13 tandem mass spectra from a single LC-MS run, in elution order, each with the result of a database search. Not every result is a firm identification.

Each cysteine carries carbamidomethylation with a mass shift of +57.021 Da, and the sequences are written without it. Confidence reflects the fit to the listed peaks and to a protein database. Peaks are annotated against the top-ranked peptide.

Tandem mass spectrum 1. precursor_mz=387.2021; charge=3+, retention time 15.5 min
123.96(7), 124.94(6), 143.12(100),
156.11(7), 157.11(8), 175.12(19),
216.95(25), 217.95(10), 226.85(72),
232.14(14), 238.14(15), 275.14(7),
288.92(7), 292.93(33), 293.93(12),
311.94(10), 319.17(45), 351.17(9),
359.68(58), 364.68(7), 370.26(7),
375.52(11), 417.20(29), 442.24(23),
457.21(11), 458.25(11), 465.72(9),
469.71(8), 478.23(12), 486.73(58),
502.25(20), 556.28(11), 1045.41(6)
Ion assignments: 175.12 -> y1 +R, 232.14 -> y2 +G, 319.17 -> y3 +S, 238.14 -> y4²⁺ +R, 359.68 -> y6²⁺ +NE, 417.20 -> y7²⁺ +D, 442.24 -> b4, 556.28 -> b5 +N, 157.11 -> y1-H2O, 458.25 -> y4-NH3, 351.17 -> y6-NH3²⁺, 486.73 -> y8-NH3²⁺, 143.12 -> a2
Leading candidate: GIRDNERSGR (confidence 0.99)
Precursor error: -0.8 ppm | Intensity explained: 58% | Observed mass: 1158.584 Da

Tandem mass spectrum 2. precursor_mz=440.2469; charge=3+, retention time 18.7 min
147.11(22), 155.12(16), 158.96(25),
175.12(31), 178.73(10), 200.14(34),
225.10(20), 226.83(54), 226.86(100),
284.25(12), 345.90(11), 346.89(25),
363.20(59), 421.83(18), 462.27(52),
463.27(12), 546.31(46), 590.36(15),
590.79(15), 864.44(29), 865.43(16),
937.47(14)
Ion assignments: 175.12 -> y1 +R, 363.20 -> y3 +TS, 462.27 -> y4 +V, 864.44 -> y7 +NCK, 546.31 -> y9²⁺ +KV, 200.14 -> a2
Leading candidate: NLKVNCKVTSR (confidence 0.99)
Precursor error: +0.1 ppm | Intensity explained: 40% | Protein: Inter-alpha-trypsin inhibitor heavy chain H1 (ITIH1, A0A9L0S1S1) | Observed mass: 1317.719 Da

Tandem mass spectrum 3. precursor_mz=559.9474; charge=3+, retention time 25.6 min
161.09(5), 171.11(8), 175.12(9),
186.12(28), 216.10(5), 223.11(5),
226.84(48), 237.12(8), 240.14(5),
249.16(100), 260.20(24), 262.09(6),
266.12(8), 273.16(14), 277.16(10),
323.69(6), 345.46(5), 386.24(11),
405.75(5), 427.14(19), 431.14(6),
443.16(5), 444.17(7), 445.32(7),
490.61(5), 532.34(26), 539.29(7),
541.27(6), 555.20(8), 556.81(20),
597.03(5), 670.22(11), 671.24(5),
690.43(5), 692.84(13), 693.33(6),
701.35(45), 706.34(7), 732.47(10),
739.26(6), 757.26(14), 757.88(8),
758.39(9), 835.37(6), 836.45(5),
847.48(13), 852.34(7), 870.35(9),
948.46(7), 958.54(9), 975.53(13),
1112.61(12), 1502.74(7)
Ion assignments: 260.20 -> y2 +LK, 445.32 -> y4 +GK, 532.34 -> y5 +S, 732.47 -> y7 +SI, 847.48 -> y8 +D, 975.53 -> y9 +Q, 1112.61 -> y10 +H, 556.81 -> y10²⁺, 701.35 -> y12²⁺ +CE, 757.88 -> y13²⁺ +I, 277.16 -> b2 +YI, 958.54 -> y9-NH3, 692.84 -> y12-NH3²⁺, 249.16 -> a2, 186.12 -> GK internal, 266.12 -> HQ internal, 273.16 -> SGK internal, 386.24 -> ISGK internal, 427.14 -> CEH internal
Leading candidate: YICEHQDSISGKLK (confidence 0.99)
Precursor error: +0.7 ppm | Intensity explained: 59% | Protein: Albumin (ALB, P35747) | Observed mass: 1676.820 Da

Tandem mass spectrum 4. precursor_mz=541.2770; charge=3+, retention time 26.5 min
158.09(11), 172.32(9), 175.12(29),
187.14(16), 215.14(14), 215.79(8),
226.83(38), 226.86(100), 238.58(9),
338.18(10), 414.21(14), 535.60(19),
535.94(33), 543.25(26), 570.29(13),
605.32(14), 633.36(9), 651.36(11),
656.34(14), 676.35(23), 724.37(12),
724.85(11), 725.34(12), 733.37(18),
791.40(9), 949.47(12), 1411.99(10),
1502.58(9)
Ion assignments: 175.12 -> y1 +R, 338.18 -> y2 +Y, 733.37 -> y11²⁺, 414.21 -> b3 +RQE, 543.25 -> b4 +E, 656.34 -> b5 +L, 724.37 -> b11²⁺, 158.09 -> y1-NH3, 605.32 -> y4-NH3, 676.35 -> y5-NH3, 949.47 -> y7-NH3, 724.85 -> y11-NH3²⁺, 570.29 -> b9-NH3²⁺, 535.60 -> prec-NH3³⁺, 535.94 -> prec-NH3³⁺ M+1
Leading candidate: RQEELCLARQYR (confidence 0.90)
Precursor error: -3.9 ppm | Intensity explained: 50% | Observed mass: 1620.809 Da

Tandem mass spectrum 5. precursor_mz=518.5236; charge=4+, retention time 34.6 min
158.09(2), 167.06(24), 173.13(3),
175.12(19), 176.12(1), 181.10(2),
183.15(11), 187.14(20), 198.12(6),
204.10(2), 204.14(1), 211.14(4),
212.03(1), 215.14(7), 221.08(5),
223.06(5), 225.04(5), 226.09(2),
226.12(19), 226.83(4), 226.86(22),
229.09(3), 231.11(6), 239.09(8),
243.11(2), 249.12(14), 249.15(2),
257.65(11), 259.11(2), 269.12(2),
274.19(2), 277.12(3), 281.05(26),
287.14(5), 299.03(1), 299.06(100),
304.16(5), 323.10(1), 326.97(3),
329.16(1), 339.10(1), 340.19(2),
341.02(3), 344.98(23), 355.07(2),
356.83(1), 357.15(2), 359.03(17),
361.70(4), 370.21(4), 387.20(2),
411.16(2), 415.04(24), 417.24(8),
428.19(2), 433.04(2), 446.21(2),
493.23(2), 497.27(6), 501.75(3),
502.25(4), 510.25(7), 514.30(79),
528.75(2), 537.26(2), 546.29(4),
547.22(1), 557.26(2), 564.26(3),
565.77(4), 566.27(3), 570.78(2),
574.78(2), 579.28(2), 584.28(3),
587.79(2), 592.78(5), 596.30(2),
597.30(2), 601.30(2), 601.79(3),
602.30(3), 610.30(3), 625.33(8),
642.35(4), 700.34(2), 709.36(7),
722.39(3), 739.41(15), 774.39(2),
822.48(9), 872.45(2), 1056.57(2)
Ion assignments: 175.12 -> y1 +R, 304.16 -> y2 +E, 417.24 -> y3 +I, 514.30 -> y4 +P, 257.65 -> y4²⁺, 642.35 -> y5 +Q, 739.41 -> y6 +P, 370.21 -> y6²⁺, 277.12 -> b2 +EF, 574.78 -> b9²⁺, 610.30 -> b10²⁺ +A, 158.09 -> y1-NH3, 287.14 -> y2-NH3, 497.27 -> y4-NH3, 625.33 -> y5-NH3, 722.39 -> y6-NH3, 361.70 -> y6-NH3²⁺, 259.11 -> b2-H2O, 387.20 -> b3-H2O, 774.39 -> b6-H2O, 501.75 -> b8-H2O²⁺, 565.77 -> b9-H2O²⁺, 566.27 -> b9-NH3²⁺, 601.30 -> b10-H2O²⁺, 601.79 -> b10-NH3²⁺, 249.12 -> a2, 340.19 -> PIE internal, 357.15 -> NNQ internal, 428.19 -> NNQA internal, 502.25 -> CKVN internal
Leading candidate: EFKCKVNNQALPQPIER (confidence 0.99)
Precursor error: -1.3 ppm | Intensity explained: 33% | Observed mass: 2070.065 Da

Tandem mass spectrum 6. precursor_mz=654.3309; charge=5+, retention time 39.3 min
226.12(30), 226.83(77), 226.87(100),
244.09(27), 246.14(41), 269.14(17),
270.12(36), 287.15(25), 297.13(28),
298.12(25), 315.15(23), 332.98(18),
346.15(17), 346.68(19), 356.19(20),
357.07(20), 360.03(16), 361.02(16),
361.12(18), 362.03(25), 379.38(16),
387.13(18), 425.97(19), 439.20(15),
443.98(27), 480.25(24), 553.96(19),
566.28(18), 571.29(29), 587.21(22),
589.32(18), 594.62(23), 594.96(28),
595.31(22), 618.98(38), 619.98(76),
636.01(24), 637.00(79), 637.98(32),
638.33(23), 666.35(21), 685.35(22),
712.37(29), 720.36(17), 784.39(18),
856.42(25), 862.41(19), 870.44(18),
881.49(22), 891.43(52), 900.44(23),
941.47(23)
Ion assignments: no assignments
Leading candidate: no peptide assigned
Observed mass: 3266.618 Da

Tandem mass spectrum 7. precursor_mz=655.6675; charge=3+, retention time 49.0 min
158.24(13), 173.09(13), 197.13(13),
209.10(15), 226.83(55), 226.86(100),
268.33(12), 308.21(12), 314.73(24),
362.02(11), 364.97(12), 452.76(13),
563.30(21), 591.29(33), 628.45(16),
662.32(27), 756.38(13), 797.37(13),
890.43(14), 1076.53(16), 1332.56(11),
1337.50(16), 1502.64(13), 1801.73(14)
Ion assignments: 628.45 -> y5, 314.73 -> y5²⁺, 756.38 -> y13²⁺, 591.29 -> b5, 662.32 -> b6 +A, 890.43 -> b8 +VE, 197.13 -> a2
Leading candidate: [Gln->pyro-Glu]-QLTQHAVEGDCDVRLLK (confidence 0.90)
Precursor error: +1.1 ppm | Intensity explained: 28% | Protein: Alpha-2-HS-glycoprotein (AHSG, A0A5F5Q0V8) | Observed mass: 1963.981 Da

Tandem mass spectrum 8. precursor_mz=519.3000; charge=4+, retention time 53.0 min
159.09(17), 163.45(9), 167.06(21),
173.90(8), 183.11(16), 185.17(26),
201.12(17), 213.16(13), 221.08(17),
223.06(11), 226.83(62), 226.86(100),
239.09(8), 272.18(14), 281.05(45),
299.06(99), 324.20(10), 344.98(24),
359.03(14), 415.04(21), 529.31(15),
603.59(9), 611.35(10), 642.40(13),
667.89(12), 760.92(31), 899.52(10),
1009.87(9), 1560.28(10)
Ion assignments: 529.31 -> y4, 642.40 -> y5 +L, 899.52 -> y7 +EK, 611.35 -> y10²⁺ +QGH, 667.89 -> y11²⁺ +L, 760.92 -> y12²⁺ +W, 324.20 -> b3-H2O, 201.12 -> a2, 159.09 -> W immonium
Leading candidate: EVLVLWLQGHEKLPREK (confidence 0.90)
Precursor error: -1.3 ppm | Intensity explained: 20% | Observed mass: 2073.171 Da

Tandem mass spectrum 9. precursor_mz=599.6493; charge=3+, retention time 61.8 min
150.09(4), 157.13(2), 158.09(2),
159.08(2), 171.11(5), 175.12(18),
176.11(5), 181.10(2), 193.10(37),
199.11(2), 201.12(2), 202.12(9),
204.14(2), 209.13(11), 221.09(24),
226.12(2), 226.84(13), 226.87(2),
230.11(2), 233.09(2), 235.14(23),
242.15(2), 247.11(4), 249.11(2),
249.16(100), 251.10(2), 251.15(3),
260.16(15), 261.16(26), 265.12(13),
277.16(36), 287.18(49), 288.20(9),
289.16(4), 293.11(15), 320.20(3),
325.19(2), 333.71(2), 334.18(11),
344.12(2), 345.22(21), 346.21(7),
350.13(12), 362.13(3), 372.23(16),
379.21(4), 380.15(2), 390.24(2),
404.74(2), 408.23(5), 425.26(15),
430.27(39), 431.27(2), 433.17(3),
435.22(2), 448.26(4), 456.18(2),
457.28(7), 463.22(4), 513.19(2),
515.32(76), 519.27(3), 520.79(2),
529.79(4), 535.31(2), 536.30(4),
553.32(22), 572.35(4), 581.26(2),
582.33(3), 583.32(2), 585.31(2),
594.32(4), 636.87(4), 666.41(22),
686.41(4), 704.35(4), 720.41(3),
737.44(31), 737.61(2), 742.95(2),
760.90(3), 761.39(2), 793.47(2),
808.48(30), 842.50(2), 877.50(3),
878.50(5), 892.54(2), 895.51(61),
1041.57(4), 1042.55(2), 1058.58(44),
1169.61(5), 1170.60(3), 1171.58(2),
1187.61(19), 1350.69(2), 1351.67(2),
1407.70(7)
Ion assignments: 175.12 -> y1 +R, 288.20 -> y2 +L, 425.26 -> y3 +H, 553.32 -> y4 +Q, 666.41 -> y5 +I, 333.71 -> y5²⁺, 737.44 -> y6 +A, 808.48 -> y7 +A, 404.74 -> y7²⁺, 895.51 -> y8 +S, 448.26 -> y8²⁺, 1058.58 -> y9 +Y, 529.79 -> y9²⁺, 1187.61 -> y10 +E, 594.32 -> y10²⁺, 1350.69 -> y11 +Y, 1407.70 -> y12 +G, 704.35 -> y12²⁺, 760.90 -> y13²⁺ +L, 277.16 -> b2 +LY, 390.24 -> b3 +L, 158.09 -> y1-NH3, 408.23 -> y3-NH3, 535.31 -> y4-H2O, 536.30 -> y4-NH3, 720.41 -> y6-NH3, 877.50 -> y8-H2O, 520.79 -> y9-H2O²⁺, 1169.61 -> y10-H2O, 1170.60 -> y10-NH3, 585.31 -> y10-H2O²⁺, 372.23 -> b3-H2O, 249.16 -> a2, 159.08 -> SA internal, 171.11 -> LG internal, 193.10 -> GY-CO internal, 221.09 -> GY internal, 230.11 -> SAA internal, 233.09 -> YS-H2O internal, 242.15 -> IQ internal, 251.10 -> YS internal, 251.15 -> HL internal, 265.12 -> YE-CO internal, 293.11 -> YE internal, 334.18 -> YLG internal, 350.13 -> GYE internal, 362.13 -> EYS-H2O internal, 379.21 -> IQH internal, 380.15 -> EYS internal, 463.22 -> LGYE internal
Leading candidate: LYLGYEYSAAIQHLR (confidence 0.99)
Precursor error: +0.2 ppm | Intensity explained: 61% | Protein: Transferrin (TF, F6PKE1) | Observed mass: 1795.926 Da

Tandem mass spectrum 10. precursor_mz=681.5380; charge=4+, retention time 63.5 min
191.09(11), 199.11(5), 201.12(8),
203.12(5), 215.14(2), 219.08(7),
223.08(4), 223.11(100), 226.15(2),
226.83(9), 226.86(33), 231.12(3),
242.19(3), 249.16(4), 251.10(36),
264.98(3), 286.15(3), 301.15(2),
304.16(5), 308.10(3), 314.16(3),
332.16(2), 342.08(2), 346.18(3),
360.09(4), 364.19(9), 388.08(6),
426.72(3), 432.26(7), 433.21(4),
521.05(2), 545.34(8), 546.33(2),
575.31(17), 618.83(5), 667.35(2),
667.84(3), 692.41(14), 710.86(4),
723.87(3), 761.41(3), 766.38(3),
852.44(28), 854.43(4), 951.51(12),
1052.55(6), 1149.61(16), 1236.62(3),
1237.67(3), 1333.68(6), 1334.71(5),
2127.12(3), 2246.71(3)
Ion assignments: no assignments
Leading candidate: unknown
Observed mass: 2722.123 Da

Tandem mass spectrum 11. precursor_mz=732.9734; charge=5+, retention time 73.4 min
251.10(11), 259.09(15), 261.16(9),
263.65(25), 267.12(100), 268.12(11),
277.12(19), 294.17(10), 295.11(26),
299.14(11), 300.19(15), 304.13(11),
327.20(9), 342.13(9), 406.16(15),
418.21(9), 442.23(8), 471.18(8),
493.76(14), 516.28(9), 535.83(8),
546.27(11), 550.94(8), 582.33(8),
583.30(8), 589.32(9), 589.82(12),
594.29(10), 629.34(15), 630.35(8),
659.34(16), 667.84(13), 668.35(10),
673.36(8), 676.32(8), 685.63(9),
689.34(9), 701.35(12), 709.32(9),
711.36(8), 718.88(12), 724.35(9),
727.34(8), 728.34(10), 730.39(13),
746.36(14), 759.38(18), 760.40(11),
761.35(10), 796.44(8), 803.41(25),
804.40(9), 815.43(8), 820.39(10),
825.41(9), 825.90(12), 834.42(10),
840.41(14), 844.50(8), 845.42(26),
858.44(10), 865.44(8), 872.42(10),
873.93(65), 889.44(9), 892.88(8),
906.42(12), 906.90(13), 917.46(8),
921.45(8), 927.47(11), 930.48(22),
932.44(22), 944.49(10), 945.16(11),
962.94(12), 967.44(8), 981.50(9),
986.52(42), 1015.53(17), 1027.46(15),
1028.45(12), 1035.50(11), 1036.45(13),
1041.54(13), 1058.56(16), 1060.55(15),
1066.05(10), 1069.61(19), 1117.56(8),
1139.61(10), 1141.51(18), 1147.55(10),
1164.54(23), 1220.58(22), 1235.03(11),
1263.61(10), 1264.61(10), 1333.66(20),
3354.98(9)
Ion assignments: no assignments
Leading candidate: unassigned
Observed mass: 3659.831 Da

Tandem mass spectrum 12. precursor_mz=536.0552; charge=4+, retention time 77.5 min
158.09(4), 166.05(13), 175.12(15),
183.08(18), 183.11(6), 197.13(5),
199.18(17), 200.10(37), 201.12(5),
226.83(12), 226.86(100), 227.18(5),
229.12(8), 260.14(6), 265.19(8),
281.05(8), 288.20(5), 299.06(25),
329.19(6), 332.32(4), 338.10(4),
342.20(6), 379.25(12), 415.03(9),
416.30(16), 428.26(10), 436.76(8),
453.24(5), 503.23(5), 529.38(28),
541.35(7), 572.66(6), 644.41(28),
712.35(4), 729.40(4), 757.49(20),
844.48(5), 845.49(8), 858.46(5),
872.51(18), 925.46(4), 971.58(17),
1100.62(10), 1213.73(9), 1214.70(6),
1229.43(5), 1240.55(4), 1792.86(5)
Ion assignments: 175.12 -> y1 +R, 288.20 -> y2 +I, 416.30 -> y3 +K, 529.38 -> y4 +I, 265.19 -> y4²⁺, 644.41 -> y5 +D, 757.49 -> y6 +I, 379.25 -> y6²⁺, 872.51 -> y7 +D, 436.76 -> y7²⁺, 971.58 -> y8 +V, 1100.62 -> y9 +E, 1213.73 -> y10 +L, 858.46 -> y14²⁺, 200.10 -> b2 +AQ, 158.09 -> y1-NH3, 183.08 -> b2-NH3, 201.12 -> ID-CO internal, 229.12 -> ID internal, 260.14 -> MK internal, 342.20 -> LID internal, 503.23 -> DMKQ internal
Leading candidate: AQLIDMKQLEVDIDIKIR (confidence 0.99)
Precursor error: -0.4 ppm | Intensity explained: 50% | Protein: Fibrinogen alpha chain (FGA, A0A3Q2HTG2) | Observed mass: 2140.192 Da

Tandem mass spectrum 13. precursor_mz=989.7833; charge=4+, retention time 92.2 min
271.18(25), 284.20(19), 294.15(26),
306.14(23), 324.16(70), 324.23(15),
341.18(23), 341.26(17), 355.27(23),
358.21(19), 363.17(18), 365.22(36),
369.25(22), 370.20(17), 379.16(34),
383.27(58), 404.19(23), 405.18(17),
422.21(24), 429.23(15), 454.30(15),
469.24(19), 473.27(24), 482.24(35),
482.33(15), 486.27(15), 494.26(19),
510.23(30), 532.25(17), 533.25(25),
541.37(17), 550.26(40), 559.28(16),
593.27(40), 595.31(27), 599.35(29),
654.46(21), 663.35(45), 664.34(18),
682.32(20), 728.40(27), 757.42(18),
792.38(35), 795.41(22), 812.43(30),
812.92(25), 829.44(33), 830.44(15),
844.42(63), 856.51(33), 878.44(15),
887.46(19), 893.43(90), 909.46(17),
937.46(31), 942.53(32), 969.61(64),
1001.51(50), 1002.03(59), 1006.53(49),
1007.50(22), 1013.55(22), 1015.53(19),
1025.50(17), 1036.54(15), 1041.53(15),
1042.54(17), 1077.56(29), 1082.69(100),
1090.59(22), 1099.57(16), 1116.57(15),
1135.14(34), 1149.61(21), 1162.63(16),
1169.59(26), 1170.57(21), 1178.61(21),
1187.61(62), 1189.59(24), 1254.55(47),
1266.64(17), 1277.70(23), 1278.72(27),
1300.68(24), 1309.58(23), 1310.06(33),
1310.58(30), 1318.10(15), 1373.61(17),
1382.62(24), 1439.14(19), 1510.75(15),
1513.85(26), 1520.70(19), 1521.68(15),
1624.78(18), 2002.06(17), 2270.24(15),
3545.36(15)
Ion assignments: 294.15 -> y2 +M[Oxidation]K, 422.21 -> y3 +Q, 550.26 -> y4 +Q, 663.35 -> y5 +I, 792.38 -> y6 +E, 893.43 -> y7 +T, 1006.53 -> y8 +L, 1077.56 -> y9 +A, 1178.61 -> y10 +T, 844.42 -> y14²⁺, 341.26 -> b3 +LKV, 541.37 -> b5 +SL, 271.18 -> b5²⁺, 654.46 -> b6 +L, 856.51 -> b8 +SD, 969.61 -> b9 +L, 1082.69 -> b10 +L, 1135.14 -> b21²⁺, 358.21 -> y3-CH4SO, 404.19 -> y3-H2O, 405.18 -> y3-NH3, 486.27 -> y4-CH4SO, 532.25 -> y4-H2O, 599.35 -> y5-CH4SO, 728.40 -> y6-CH4SO, 829.44 -> y7-CH4SO, 942.53 -> y8-CH4SO, 812.43 -> y14-CH4SO²⁺, 324.23 -> b3-NH3, 306.14 -> PPE-H2O internal, 324.16 -> PPE internal, 429.23 -> LLSD internal, 510.23 -> PPEW internal, 559.28 -> PADFK internal, 682.32 -> PPEWTA internal
Leading candidate: LKVSLLSDLLPADFKSQLQTAPPEWTALTEIQQM[Oxidation]K (confidence 0.90)
Precursor error: +0.6 ppm | Intensity explained: 43% | Observed mass: 3955.104 Da

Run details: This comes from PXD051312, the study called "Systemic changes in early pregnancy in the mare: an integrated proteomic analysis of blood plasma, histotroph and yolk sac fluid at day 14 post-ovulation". The sample was sourced from Equus caballus. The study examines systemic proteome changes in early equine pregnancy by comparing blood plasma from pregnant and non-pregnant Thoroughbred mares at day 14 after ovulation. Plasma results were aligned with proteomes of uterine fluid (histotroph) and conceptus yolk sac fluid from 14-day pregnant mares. The sample: health: non-pregnant; time: day 14 post-ovulation. Digestion: trypsin. Peptides were fragmented with HCD.